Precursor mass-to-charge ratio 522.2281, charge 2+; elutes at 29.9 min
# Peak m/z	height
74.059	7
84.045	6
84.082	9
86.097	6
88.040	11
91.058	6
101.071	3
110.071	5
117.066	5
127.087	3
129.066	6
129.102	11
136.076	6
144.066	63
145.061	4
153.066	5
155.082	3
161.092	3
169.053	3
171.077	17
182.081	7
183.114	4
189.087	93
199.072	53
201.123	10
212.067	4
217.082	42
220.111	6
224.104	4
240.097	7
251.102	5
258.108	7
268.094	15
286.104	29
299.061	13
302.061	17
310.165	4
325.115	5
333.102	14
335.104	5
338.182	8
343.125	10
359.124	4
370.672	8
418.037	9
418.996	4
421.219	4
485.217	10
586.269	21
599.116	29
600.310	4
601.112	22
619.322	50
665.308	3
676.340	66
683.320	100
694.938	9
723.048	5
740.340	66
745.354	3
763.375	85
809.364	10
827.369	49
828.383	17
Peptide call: DTSGPTM[Oxidation]RY
Est. probability: 0.99
Other candidates: none
Formula: C42H66N12O17S
Precursor mass error: +2.6 ppm
Share of listed intensity explained: 67%
Bonds covered: 7 of 8
From protein: Nuclear pore complex protein Nup205 (NUP205, Q92621)
Taxon: Homo sapiens
Measured neutral mass: 1042.442 Da
Residues whose order the peaks leave open: D1-T2
Peak identities: {"74.059": "imm T", "88.040": "a1", "117.066": "int SG-CO", "127.087": "int GP-CO", "136.076": "imm Y", "145.061": "int SG", "155.082": "int GP", "182.081": "y1", "189.087": "a2", "199.072": "b2-H2O", "217.082": "b2", "286.104": "b3-H2O", "338.182": "y2", "343.125": "b4-H2O", "370.672": "y6++", "421.219": "y3-CH4SO", "485.217": "y3", "586.269": "y4", "619.322": "y5-CH4SO", "665.308": "y5-H2O", "676.340": "y6-CH4SO", "683.320": "y5", "740.340": "y6", "763.375": "y7-CH4SO", "809.364": "y7-H2O", "827.369": "y7"}

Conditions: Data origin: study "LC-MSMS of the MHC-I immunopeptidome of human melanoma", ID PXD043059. The sample is from Homo sapiens. Sample conditions: extract: MHC class I immunoprecipitated peptides. These peptides were analyzed without prior protease digestion. Spectra were acquired on orbitrap.